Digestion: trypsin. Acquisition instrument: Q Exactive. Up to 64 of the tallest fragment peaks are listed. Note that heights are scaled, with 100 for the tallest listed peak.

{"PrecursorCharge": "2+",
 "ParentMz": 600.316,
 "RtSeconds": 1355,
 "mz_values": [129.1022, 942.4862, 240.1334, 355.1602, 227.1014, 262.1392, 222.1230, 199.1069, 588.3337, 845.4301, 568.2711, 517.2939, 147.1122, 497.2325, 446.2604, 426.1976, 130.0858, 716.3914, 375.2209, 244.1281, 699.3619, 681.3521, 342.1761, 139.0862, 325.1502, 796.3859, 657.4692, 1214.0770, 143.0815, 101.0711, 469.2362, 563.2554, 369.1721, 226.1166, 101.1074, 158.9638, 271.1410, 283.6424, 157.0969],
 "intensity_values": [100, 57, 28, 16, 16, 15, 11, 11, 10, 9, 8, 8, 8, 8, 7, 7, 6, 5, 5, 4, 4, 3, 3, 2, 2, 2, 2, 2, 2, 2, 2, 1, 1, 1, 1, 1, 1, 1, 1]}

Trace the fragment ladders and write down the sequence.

Precursor m/z = 600.316, charge = 2+, neutral mass = 1198.617 Da.

y series, C-terminal residue first, counted from water plus a proton (19.018):
y1 147.1122: +128.0944 = K
y2 262.1392: +115.0270 = D
y3 375.2209: +113.0817 = L/I
y4 446.2604: +71.0395 = A
y5 517.2939: +71.0335 = A
y6 588.3337: +71.0398 = A
y7 716.3914: +128.0577 = Q
y8 845.4301: +129.0387 = E
y9 942.4862: +97.0561 = P
From the last y ion to the intact peptide (MH+): 257.14 = a mass that would fit E + K, or R + T

From these steps alone: [257.14]PEQAAALDK. Any L could be I.

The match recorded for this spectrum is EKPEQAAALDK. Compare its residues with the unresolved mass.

257.14: EK, 257.138 by calculation
Whole peptide: calculated 1198.619 Da, measured 1198.617.

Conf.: 99%
Marked peaks: 101.07 = Imm-Q, 101.11 = Imm-K, 129.10 = y1-H2O, 130.09 = y1-NH3, 143.08 = int AA, 147.11 = y1, 199.11 = int PE-CO, 227.10 = int PE, 240.13 = b2-H2O, 244.13 = y2-H2O, 262.14 = y2, 271.14 = int QAA, 342.18 = int QAAA, 355.16 = int PEQ, 369.17 = b7-NH3 2+, 375.22 = y3, 426.20 = int PEQA, 446.26 = y4, 497.23 = int PEQAA, 517.29 = y5, 568.27 = int PEQAAA, 588.33 = y6, 699.36 = y7-NH3, 716.39 = y7, 845.43 = y8, 942.49 = y9